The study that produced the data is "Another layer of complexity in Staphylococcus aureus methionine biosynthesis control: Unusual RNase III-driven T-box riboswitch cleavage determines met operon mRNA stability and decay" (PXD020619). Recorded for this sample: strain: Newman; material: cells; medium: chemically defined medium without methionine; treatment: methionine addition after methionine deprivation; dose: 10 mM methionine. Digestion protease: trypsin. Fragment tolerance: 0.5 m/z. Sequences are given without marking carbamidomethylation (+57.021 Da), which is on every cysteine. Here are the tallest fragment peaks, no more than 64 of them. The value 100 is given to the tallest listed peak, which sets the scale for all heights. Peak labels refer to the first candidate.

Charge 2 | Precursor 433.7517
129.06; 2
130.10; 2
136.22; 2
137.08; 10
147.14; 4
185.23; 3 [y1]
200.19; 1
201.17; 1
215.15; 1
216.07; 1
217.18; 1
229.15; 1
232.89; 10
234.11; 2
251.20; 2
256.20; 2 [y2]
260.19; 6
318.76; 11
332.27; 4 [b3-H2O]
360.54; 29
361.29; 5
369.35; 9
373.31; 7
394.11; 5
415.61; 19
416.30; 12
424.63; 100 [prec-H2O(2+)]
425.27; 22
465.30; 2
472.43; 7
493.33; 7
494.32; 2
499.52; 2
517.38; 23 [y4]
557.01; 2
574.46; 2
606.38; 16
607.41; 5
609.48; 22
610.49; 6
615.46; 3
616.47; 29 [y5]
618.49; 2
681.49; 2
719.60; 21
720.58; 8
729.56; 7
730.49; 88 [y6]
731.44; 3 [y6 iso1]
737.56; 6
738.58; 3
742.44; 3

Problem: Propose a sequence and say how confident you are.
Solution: K[Label:13C(6)15N(2)]NVFNAR[Label:13C(6)15N(4)] (fairly confident, 90%)